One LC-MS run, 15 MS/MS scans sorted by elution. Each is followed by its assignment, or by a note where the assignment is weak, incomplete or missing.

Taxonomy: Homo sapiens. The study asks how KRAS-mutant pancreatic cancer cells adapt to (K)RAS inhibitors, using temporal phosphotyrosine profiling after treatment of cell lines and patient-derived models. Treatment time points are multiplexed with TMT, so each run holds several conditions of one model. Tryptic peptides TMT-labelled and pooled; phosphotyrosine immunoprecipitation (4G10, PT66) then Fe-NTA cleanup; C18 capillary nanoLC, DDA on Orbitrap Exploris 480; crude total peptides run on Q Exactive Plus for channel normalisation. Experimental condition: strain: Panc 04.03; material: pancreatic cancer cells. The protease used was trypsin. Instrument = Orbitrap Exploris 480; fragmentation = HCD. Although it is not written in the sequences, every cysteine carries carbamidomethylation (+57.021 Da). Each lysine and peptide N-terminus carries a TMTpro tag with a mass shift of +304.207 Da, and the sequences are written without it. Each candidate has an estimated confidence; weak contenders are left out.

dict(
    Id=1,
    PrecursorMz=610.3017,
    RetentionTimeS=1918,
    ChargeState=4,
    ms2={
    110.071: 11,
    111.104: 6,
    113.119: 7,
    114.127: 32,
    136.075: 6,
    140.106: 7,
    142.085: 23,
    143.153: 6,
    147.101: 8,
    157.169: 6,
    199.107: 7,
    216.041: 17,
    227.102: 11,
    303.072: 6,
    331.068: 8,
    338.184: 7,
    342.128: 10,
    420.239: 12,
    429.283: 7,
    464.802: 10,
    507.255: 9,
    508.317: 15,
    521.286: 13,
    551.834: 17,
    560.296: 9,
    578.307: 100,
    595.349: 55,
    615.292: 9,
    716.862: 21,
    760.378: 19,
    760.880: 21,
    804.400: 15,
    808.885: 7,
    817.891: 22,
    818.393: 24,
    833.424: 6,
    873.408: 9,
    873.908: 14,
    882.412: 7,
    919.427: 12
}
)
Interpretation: DTGPEDSY(+79.97)SSSAIHRK, 95%
PTMs: phosphorylation on Y8 | Error: +0.2 ppm | Matched intensity: 81% | Backbone bonds with an ion: 12 of 15 | Source protein: FERM domain-containing protein 6 (FRMD6, Q96NE9)
Assignments:
* 110.071 = H immonium
* 136.075 = Y immonium
* 199.107 = PE-CO internal
* 216.041 = Y(ph) immonium
* 227.102 = PE internal
* 303.072 = SY(+79.97)-CO internal
* 331.068 = SY(+79.97) internal
* 342.128 = PED internal
* 420.239 = b1
* 429.283 = y4^2
* 464.802 = y5^2
* 507.255 = y10^3
* 508.317 = y6^2
* 521.286 = b2
* 551.834 = y7^2
* 560.296 = b3-H2O
* 578.307 = b3
* 595.349 = y8^2
* 716.862 = y9^2
* 760.378 = y10^2
* 760.880 = y10^2 M+1
* 804.400 = b5
* 808.885 = y11-H2O^2
* 817.891 = y11^2
* 818.393 = y11^2 M+1
* 873.408 = y12-H2O^2
* 873.908 = y12-H2O^2 M+1
* 882.412 = y12^2
* 919.427 = b6

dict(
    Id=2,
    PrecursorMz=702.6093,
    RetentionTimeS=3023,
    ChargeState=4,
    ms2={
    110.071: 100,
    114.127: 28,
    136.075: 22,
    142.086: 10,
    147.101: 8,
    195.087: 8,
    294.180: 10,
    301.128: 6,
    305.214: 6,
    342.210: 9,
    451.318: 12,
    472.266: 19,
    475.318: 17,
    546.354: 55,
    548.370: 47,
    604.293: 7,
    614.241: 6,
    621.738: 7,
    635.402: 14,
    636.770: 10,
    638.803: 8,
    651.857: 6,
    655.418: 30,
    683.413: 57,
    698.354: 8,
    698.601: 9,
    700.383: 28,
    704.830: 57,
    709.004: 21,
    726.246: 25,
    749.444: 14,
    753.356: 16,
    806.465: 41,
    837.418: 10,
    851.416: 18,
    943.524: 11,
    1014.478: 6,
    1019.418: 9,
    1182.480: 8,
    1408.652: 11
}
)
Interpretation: GLAHPPSY(+79.97)SNPPVYHGNSPK, 99%
PTMs: phosphorylation on Y8 | Error: -0.3 ppm | Matched intensity: 88% | Backbone bonds with an ion: 14 of 19 | Source protein: USP6 N-terminal-like protein (USP6NL, Q92738)
Assignments:
* 110.071 = H immonium
* 136.075 = Y immonium
* 195.087 = HG internal
* 294.180 = PPV internal
* 301.128 = YH internal
* 305.214 = tag ion
* 342.210 = b4^2
* 451.318 = y1
* 472.266 = y6^2
* 475.318 = b2
* 546.354 = b3
* 548.370 = y2
* 604.293 = b8^2
* 635.402 = y3
* 638.803 = b9-H2O^2
* 651.857 = y9^2
* 655.418 = a4
* 683.413 = b4
* 698.354 = p-NH3^4
* 698.601 = p-NH3^4 M+1
* 700.383 = y10^2
* 704.830 = b10^2
* 709.004 = y16^3
* 726.246 = PPSY(+79.97)SN internal
* 749.444 = y4
* 753.356 = b11^2
* 806.465 = y5
* 851.416 = b13^2
* 943.524 = y6
* 1014.478 = y15^2
* 1408.652 = b10

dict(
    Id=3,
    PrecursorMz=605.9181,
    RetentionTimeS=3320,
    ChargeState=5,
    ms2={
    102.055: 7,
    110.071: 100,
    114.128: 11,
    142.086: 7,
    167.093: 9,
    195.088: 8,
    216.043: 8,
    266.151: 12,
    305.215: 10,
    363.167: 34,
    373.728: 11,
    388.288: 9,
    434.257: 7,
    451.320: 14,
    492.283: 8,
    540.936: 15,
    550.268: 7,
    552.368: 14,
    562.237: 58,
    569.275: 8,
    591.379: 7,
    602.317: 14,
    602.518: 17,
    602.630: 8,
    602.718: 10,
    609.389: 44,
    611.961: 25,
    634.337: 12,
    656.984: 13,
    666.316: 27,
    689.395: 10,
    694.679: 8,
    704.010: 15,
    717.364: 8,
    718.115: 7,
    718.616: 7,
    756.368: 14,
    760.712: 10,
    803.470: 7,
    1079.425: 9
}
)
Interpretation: EAEY(+79.97)SDKHGQYLIGHGTK, 98%
PTMs: phosphorylation on Y4 | Error: +0.4 ppm | Matched intensity: 67% | Backbone bonds with an ion: 14 of 17 | Source protein: Ephrin type-B receptor 4 (EPHB4, P54760)
Assignments:
* 102.055 = E immonium
* 110.071 = H immonium
* 167.093 = HG-CO internal
* 195.088 = HG internal
* 216.043 = Y(ph) immonium
* 305.215 = tag ion
* 373.728 = y4^2
* 434.257 = b1
* 451.320 = y1
* 550.268 = b8^3
* 552.368 = y2
* 569.275 = b9^3
* 591.379 = y3-H2O
* 602.317 = p-H2O^5
* 602.518 = p-NH3^5
* 602.718 = p-NH3^5 M+1
* 609.389 = y3
* 611.961 = b10^3
* 634.337 = b3
* 666.316 = b11^3
* 689.395 = y10^2
* 704.010 = b12^3
* 756.368 = b7^2
* 760.712 = b14^3
* 803.470 = y5
* 1079.425 = b6

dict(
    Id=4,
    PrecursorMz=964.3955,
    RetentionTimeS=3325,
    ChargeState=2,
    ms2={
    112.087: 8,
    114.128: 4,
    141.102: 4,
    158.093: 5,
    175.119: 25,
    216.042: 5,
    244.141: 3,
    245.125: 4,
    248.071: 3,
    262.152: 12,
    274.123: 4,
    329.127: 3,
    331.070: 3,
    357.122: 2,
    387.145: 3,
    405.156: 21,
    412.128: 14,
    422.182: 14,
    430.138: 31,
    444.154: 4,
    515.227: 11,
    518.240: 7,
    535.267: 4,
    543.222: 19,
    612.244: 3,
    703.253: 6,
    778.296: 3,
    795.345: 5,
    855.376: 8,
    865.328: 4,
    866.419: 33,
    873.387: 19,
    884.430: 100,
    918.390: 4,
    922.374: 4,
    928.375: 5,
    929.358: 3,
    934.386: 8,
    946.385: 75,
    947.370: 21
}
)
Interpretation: QT(+79.97)RNEEQSGDGS(+79.97)R, 40%; else QT(+79.97)RNEEQS(+79.97)GDGSR, 25%; else QTRNEEQS(+79.97)GDGS(+79.97)R, 20%
Source protein: Filaggrin (FLG, P20930)
Assignments, taking the likeliest candidate:
* 112.087 = R-NH3 immonium
* 158.093 = y1-NH3
* 175.119 = y1
* 244.141 = y2-H3PO4
* 866.419 = b4-H2O
* 884.430 = b4
* 946.385 = y9-H3PO4

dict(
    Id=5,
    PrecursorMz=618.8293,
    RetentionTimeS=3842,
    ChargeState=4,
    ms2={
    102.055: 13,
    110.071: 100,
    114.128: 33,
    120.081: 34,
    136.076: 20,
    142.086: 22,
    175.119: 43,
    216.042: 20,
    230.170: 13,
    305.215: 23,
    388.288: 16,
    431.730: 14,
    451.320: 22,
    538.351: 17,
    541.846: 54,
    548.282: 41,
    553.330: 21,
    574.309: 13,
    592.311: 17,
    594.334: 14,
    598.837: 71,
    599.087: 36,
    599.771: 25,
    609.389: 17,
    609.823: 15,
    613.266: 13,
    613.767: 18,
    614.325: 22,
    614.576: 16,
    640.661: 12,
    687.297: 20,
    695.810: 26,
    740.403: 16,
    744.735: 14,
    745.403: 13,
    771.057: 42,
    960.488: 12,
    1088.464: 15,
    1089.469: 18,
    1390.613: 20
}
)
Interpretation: FTPKPY(+79.97)TSSARPFER, 85%; else something unlisted, 15%
PTMs: phosphorylation on Y6 | Error: +0.9 ppm | Matched intensity: 43% | Backbone bonds with an ion: 5 of 14 | Source protein: Tight junction protein 1 (TJP1, Q07157)
Assignments:
* 102.055 = E immonium
* 120.081 = F immonium
* 136.076 = Y immonium
* 175.119 = y1
* 216.042 = Y(ph) immonium
* 305.215 = tag ion
* 431.730 = y7^2
* 541.846 = b4^2
* 548.282 = y4
* 553.330 = b2
* 594.334 = p-H3PO4^4
* 614.325 = p-H2O^4
* 614.576 = p-NH3^4
* 640.661 = y13^3
* 687.297 = y11-NH3^2
* 695.810 = y11^2
* 960.488 = y13^2
* 1390.613 = y11

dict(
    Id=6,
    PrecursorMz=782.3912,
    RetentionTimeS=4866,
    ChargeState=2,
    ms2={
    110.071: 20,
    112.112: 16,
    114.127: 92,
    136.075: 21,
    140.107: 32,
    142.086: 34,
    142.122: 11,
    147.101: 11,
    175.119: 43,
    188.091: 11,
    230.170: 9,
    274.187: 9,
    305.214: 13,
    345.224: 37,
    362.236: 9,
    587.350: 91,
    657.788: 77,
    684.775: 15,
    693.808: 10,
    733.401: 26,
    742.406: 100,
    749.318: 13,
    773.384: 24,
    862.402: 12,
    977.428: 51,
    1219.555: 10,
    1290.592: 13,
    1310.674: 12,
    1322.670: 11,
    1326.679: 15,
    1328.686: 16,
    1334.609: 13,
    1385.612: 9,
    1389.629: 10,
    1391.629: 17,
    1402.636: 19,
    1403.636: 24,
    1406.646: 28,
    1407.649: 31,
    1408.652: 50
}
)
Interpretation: GSY(+79.97)GLDLEAVR, 99%
PTMs: phosphorylation on Y3 | Error: +0.8 ppm | Matched intensity: 35% | Backbone bonds with an ion: 7 of 10 | Source protein: Phosphatidylinositol 3,4,5-trisphosphate 5-phosphatase 2 (INPPL1, O15357)
Assignments:
* 136.075 = Y immonium
* 175.119 = y1
* 274.187 = y2
* 305.214 = tag ion
* 345.224 = y3
* 362.236 = b1
* 587.350 = y5
* 733.401 = p-H3PO4^2
* 749.318 = b4
* 773.384 = p-H2O^2
* 862.402 = b5
* 977.428 = b6
* 1219.555 = b8
* 1290.592 = b9

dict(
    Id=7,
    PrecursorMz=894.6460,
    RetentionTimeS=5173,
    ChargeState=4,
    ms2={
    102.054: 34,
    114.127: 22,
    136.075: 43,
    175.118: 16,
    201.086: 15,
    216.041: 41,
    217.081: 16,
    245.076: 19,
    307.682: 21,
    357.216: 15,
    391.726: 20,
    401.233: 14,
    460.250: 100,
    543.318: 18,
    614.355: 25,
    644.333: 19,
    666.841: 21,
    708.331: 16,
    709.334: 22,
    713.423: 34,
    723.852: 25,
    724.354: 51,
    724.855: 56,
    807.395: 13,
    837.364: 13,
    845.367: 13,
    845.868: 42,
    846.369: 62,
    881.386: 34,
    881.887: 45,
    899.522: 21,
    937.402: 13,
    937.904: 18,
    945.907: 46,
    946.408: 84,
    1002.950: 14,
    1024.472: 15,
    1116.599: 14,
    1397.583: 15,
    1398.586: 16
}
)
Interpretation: THAVSVSETDDY(+79.97)AEIIDEEDTYTM(+15.99)PSTR, 80%; else THAVSVSETDDYAEIIDEEDTY(+79.97)TM(+15.99)PSTR, 10%
Source protein: Focal adhesion kinase 1 (PTK2, Q05397)
Assignments, taking the likeliest candidate:
* 102.054 = E immonium
* 136.075 = Y immonium
* 175.118 = y1
* 216.041 = Y(ph) immonium
* 307.682 = b3^2
* 357.216 = b4^2
* 391.726 = b5-H2O^2
* 460.250 = y4
* 543.318 = b2
* 614.355 = b3
* 644.333 = y6-CH4SO
* 708.331 = y6
* 713.423 = b4
* 723.852 = b11^2
* 807.395 = y7-CH4SO
* 845.367 = b12^2
* 899.522 = b6

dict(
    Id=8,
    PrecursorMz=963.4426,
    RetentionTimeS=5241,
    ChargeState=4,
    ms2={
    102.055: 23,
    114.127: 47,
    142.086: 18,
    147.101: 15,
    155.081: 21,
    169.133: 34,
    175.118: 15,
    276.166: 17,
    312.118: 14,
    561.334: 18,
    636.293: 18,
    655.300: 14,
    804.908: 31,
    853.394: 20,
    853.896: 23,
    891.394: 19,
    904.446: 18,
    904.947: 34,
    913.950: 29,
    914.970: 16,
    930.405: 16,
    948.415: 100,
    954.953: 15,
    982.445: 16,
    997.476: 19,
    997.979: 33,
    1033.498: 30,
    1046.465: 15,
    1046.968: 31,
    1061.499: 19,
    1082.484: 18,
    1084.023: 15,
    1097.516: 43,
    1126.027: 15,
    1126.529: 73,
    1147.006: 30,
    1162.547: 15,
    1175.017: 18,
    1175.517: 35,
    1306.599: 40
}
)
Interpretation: S(+79.97)HSLSRPGPTEGDAEGEAEGPVGSTLGSY(+79.97)ATLTR, 40%; else SHS(+79.97)LSRPGPTEGDAEGEAEGPVGSTLGSY(+79.97)ATLTR, 20%; else SHSLSRPGPT(+79.97)EGDAEGEAEGPVGSTLGSY(+79.97)ATLTR, 15%; else SHSLS(+79.97)RPGPTEGDAEGEAEGPVGSTLGSY(+79.97)ATLTR, 15%
Source protein: Caskin-2 (CASKIN2, Q8WXE0)
Assignments, taking the likeliest candidate:
* 102.055 = E immonium
* 175.118 = y1
* 276.166 = y2
* 561.334 = y5
* 853.394 = b13^2
* 853.896 = b13^2 M+1
* 891.394 = y7
* 904.446 = b15-H3PO4^2
* 904.947 = b15-H3PO4^2 M+1
* 930.405 = y8-H2O
* 948.415 = y8
* 997.476 = b17-H3PO4^2
* 997.979 = b17-H3PO4^2 M+1
* 1046.465 = b17^2
* 1046.968 = b17^2 M+1
* 1061.499 = y9
* 1097.516 = b19-H3PO4^2
* 1126.027 = b20-H3PO4^2
* 1162.547 = y10
* 1175.017 = b20^2
* 1175.517 = b20^2 M+1
* 1306.599 = y12

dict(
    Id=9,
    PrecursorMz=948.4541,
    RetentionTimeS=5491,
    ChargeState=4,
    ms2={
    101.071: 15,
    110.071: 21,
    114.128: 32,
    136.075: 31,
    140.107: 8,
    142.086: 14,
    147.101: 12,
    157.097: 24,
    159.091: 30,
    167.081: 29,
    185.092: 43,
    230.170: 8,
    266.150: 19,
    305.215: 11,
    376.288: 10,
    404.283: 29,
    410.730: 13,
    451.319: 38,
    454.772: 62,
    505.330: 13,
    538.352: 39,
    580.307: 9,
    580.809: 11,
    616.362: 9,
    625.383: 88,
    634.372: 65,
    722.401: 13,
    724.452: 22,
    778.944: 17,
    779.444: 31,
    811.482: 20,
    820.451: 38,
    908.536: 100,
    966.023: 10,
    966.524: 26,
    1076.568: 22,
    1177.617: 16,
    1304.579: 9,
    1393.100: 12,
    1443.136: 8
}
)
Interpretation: VTEWQQTYTY(+79.97)DSGIHSGANTCVPSVSSK, 25%; else VTEWQQTY(+79.97)TYDSGIHSGANTCVPSVSSK, 25%; else VTEWQQTYTYDSGIHSGANT(+79.97)CVPSVSSK, 10%; else VTEWQQTYT(+79.97)YDSGIHSGANTCVPSVSSK, 10%; else something unlisted, 30%
Assignments, taking the likeliest candidate:
* 101.071 = Q immonium
* 110.071 = H immonium
* 136.075 = Y immonium
* 157.097 = PS-CO internal
* 159.091 = W immonium
* 167.081 = PS-H2O internal
* 185.092 = PS internal
* 305.215 = tag ion
* 376.288 = a1
* 404.283 = b1
* 451.319 = y1
* 454.772 = y6^2
* 505.330 = b2
* 538.352 = y2
* 616.362 = b3-H2O
* 625.383 = y3
* 634.372 = b3
* 724.452 = y4
* 811.482 = y5
* 820.451 = b4
* 908.536 = y6
* 1076.568 = b6
* 1177.617 = b7

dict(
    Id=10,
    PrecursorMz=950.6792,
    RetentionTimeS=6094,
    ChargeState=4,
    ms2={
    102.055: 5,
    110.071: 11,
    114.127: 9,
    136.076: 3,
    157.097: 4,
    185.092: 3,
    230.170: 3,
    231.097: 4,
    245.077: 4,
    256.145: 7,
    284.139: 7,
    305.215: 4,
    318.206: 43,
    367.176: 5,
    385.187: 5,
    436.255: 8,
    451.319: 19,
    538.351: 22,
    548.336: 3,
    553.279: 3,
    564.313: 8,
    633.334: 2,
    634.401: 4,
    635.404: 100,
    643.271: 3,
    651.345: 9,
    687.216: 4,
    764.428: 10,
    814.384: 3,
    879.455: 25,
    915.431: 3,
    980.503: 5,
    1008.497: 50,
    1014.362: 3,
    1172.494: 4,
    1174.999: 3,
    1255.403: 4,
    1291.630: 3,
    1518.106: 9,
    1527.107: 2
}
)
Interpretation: MQSLDEPWTEEEGDGSDHPYY(+79.97)NSIPSK, 40%; else MQSLDEPWTEEEGDGSDHPY(+79.97)YNSIPSK, 40%; else something unlisted, 20%
Source protein: SHC-transforming protein 3 (SHC3, Q92529)
Assignments, taking the likeliest candidate:
* 102.055 = E immonium
* 110.071 = H immonium
* 136.076 = Y immonium
* 157.097 = PS-CO internal
* 185.092 = PS internal
* 231.097 = TE internal
* 245.077 = DE internal
* 256.145 = PW-CO internal
* 284.139 = PW internal
* 305.215 = tag ion
* 318.206 = y3^2
* 367.176 = PWT-H2O internal
* 385.187 = PWT internal
* 436.255 = b1
* 451.319 = y1
* 538.351 = y2
* 564.313 = b2
* 633.334 = b3-H2O
* 635.404 = y3
* 643.271 = PWTEE internal
* 651.345 = b3
* 764.428 = b4
* 879.455 = b5
* 980.503 = a6
* 1008.497 = b6
* 1291.630 = b8
* 1518.106 = b23-NH3^2

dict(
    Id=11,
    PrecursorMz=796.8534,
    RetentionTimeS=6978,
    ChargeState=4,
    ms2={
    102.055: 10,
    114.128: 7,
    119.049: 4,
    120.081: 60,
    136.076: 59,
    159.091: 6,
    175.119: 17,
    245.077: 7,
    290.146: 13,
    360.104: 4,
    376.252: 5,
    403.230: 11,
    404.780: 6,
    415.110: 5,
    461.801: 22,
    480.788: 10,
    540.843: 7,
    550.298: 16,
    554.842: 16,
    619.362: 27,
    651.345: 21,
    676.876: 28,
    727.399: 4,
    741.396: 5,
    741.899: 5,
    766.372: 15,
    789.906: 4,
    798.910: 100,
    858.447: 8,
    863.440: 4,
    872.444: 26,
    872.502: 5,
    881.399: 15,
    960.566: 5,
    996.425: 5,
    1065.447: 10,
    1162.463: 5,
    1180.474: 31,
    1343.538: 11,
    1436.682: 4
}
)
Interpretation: AKNWEDEDFYDS(+79.97)DDDTFLDR, 95%
PTMs: phosphorylation on S12 | Error: +0.1 ppm | Matched intensity: 90% | Backbone bonds with an ion: 17 of 19 | Source protein: Kanadaptin (SLC4A1AP, Q9BWU0)
Assignments:
* 102.055 = E immonium
* 120.081 = F immonium
* 136.076 = Y immonium
* 159.091 = W immonium
* 175.119 = y1
* 245.077 = ED internal
* 290.146 = y2
* 360.104 = DED internal
* 376.252 = b1
* 403.230 = y3
* 404.780 = b2^2
* 461.801 = b3^2
* 550.298 = y4
* 554.842 = b4^2
* 619.362 = b5^2
* 651.345 = y5
* 676.876 = b6^2
* 741.396 = b7^2
* 741.899 = b7^2 M+1
* 766.372 = y6
* 789.906 = b8-H2O^2
* 798.910 = b8^2
* 863.440 = b9-H2O^2
* 872.444 = b9^2
* 881.399 = y7
* 996.425 = y8
* 1065.447 = y9-H3PO4
* 1180.474 = y10-H3PO4
* 1343.538 = y11-H3PO4

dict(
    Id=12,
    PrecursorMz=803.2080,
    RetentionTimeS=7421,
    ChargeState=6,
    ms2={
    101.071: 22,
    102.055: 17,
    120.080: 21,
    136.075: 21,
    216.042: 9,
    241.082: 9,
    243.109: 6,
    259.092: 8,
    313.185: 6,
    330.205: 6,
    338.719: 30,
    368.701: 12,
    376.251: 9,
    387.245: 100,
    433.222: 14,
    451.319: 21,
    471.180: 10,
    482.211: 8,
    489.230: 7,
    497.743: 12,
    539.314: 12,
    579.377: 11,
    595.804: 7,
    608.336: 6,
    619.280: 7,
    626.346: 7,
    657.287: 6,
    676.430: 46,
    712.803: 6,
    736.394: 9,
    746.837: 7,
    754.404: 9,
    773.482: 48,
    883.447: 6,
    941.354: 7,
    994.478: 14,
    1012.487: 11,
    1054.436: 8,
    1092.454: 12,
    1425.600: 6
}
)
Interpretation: AYSQEEITQGFEETGDTLY(+79.97)APY(+79.97)STHFQLQNQPPQK, 10%; else AYS(+79.97)QEEITQGFEETGDTLYAPY(+79.97)STHFQLQNQPPQK, 10%; else AYS(+79.97)QEEITQGFEETGDTLY(+79.97)APYSTHFQLQNQPPQK, 10%; else AYSQEEIT(+79.97)QGFEETGDTLYAPY(+79.97)STHFQLQNQPPQK, 5%; else something unlisted, 65%
Assignments, taking the likeliest candidate:
* 101.071 = Q immonium
* 102.055 = E immonium
* 120.080 = F immonium
* 136.075 = Y immonium
* 216.042 = Y(ph) immonium
* 241.082 = EE-H2O internal
* 243.109 = QN internal
* 259.092 = EE internal
* 330.205 = y3-NH3^2
* 338.719 = y3^2
* 376.251 = b1
* 387.245 = y4^2
* 451.319 = y1
* 539.314 = b2
* 579.377 = y2
* 608.336 = b3-H2O
* 626.346 = b3
* 676.430 = y3
* 736.394 = b4-H2O
* 754.404 = b4
* 773.482 = y4
* 883.447 = b5
* 994.478 = b6-H2O
* 1012.487 = b6

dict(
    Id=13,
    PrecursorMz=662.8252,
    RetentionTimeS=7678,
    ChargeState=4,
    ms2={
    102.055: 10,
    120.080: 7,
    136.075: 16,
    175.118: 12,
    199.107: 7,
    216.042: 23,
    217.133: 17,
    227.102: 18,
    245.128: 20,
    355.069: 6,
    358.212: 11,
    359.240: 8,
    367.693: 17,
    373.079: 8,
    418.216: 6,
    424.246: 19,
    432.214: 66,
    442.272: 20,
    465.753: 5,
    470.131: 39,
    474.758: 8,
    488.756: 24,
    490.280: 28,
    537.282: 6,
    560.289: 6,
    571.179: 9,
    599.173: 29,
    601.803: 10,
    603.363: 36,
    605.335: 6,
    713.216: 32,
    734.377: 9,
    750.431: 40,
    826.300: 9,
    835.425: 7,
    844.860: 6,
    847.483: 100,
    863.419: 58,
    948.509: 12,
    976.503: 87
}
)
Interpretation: HYEEIPEY(+79.97)ENLPFIMAIR, 99%
PTMs: phosphorylation on Y8 | Error: -0.0 ppm | Matched intensity: 97% | Backbone bonds with an ion: 14 of 17 | Source protein: FYVE, RhoGEF and PH domain-containing protein 6 (FGD6, Q6ZV73)
Assignments:
* 102.055 = E immonium
* 120.080 = F immonium
* 136.075 = Y immonium
* 175.118 = y1
* 199.107 = PE-CO internal
* 216.042 = Y(ph) immonium
* 217.133 = PF-CO internal
* 227.102 = PE internal
* 245.128 = PF internal
* 355.069 = EY(+79.97)-H2O internal
* 358.212 = LPF internal
* 359.240 = y3
* 367.693 = b3^2
* 373.079 = EY(+79.97) internal
* 424.246 = y7^2
* 432.214 = b4^2
* 442.272 = b1
* 470.131 = PEY(+79.97) internal
* 488.756 = b5^2
* 490.280 = y4
* 537.282 = b6^2
* 560.289 = PFIMA internal
* 599.173 = PEY(+79.97)E internal
* 601.803 = b7^2
* 603.363 = y5
* 605.335 = b2
* 713.216 = PEY(+79.97)EN internal
* 734.377 = b3
* 750.431 = y6
* 826.300 = PEY(+79.97)ENL internal
* 835.425 = a4
* 844.860 = b10^2
* 847.483 = y7
* 863.419 = b4
* 948.509 = a5
* 976.503 = b5

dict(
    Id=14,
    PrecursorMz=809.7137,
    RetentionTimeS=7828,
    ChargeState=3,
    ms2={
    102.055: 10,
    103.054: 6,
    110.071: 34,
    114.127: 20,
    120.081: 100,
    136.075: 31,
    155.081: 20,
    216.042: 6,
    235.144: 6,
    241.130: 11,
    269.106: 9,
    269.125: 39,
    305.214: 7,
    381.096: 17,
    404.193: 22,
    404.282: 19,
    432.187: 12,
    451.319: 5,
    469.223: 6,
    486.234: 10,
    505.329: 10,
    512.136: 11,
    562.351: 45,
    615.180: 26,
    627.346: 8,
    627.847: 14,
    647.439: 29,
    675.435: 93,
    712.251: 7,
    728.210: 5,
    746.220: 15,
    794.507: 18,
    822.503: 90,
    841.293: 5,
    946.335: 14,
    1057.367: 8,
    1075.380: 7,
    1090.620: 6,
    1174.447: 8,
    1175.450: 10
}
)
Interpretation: VTGLFPGNYVESIMHY(+79.97)TD, 99%
PTMs: phosphorylation on Y16 | Error: +0.1 ppm | Matched intensity: 87% | Backbone bonds with an ion: 11 of 17 | Source protein: Abl interactor 1 (ABI1, Q8IZP0)
Assignments:
* 102.055 = E immonium
* 110.071 = H immonium
* 120.081 = F immonium
* 136.075 = Y immonium
* 155.081 = PG internal
* 216.042 = Y(ph) immonium
* 269.106 = MH internal
* 269.125 = PGN internal
* 305.214 = tag ion
* 381.096 = HY(+79.97) internal
* 404.282 = b1
* 432.187 = PGNY internal
* 469.223 = SIMH internal
* 505.329 = b2
* 512.136 = MHY(+79.97) internal
* 562.351 = b3
* 615.180 = y4
* 647.439 = a4
* 675.435 = b4
* 728.210 = y5-H2O
* 746.220 = y5
* 794.507 = a5
* 822.503 = b5
* 841.293 = y6-H2O
* 946.335 = y7
* 1057.367 = y8-H2O
* 1075.380 = y8
* 1090.620 = b8
* 1174.447 = y9
* 1175.450 = y9 M+1

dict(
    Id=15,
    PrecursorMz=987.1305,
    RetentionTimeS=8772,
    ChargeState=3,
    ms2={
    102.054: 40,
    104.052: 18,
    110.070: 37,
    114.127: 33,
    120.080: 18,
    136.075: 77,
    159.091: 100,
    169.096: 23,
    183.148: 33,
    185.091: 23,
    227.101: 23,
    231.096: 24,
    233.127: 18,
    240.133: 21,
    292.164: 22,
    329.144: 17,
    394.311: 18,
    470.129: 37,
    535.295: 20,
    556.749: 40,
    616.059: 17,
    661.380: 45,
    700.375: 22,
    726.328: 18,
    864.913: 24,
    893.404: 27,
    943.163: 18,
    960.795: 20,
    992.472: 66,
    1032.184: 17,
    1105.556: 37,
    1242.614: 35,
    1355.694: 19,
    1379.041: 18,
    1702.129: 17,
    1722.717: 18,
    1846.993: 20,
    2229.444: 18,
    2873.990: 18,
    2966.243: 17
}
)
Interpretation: TSS(+79.97)VPEY(+79.97)VYNLHLVENDFVGGR, 30%; else TS(+79.97)SVPEY(+79.97)VYNLHLVENDFVGGR, 25%; else T(+79.97)SSVPEY(+79.97)VYNLHLVENDFVGGR, 15%; else TSSVPEY(+79.97)VY(+79.97)NLHLVENDFVGGR, 10%; else something unlisted, 20%
Assignments, taking the likeliest candidate:
* 102.054 = E immonium
* 110.070 = H immonium
* 120.080 = F immonium
* 136.075 = Y immonium
* 470.129 = PEY(+79.97) internal
* 535.295 = y5
* 661.380 = b4-H3PO4
* 893.404 = y8
* 992.472 = y9
* 1105.556 = y10
* 1242.614 = y11
* 1355.694 = y12